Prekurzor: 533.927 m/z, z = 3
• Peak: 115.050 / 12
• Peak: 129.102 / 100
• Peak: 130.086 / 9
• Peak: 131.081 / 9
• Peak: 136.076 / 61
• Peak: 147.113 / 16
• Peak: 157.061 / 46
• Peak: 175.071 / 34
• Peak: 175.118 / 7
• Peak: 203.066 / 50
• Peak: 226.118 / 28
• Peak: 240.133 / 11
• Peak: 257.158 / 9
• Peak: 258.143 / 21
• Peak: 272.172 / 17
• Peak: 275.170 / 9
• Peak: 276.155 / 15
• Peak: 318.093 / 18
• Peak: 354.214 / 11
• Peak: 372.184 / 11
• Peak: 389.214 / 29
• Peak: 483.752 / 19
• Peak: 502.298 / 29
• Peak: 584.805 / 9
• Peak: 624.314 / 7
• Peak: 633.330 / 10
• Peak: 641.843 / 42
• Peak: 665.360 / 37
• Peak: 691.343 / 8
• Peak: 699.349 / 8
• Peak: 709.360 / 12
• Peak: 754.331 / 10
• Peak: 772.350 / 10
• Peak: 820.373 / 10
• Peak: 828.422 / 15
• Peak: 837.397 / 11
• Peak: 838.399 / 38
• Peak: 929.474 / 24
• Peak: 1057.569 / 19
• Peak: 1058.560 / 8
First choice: SDDPQKTYYLNQK (prob. 0.99)
Mods: none; Calculated mass: 1598.7577 Da; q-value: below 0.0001; Organism: Nasonia vitripennis; Observed mass: 1598.759 Da
Ion assignments:
y1-H2O: 129.102
y1-NH3: 130.086
imm Y: 136.076
y1: 147.113
a2: 175.071
b2: 203.066
int. PQ: 226.118
y2-H2O: 257.158
y2-NH3: 258.143
y2: 275.170
b3: 318.093
int. PQK: 354.214
y3-NH3: 372.184
y3: 389.214
y4: 502.298
y9-NH3²⁺: 584.805
y10-NH3²⁺: 633.330
y10²⁺: 641.843
y5: 665.360
y11²⁺: 699.349
b7-H2O: 754.331
b7: 772.350
y6: 828.422
y7: 929.474
y8: 1057.569

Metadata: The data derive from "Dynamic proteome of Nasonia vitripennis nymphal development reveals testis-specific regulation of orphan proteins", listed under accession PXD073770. The sample analysed here came from Nasonia vitripennis. The proteins had been digested by trypsin. MS instrument: Q Exactive HF.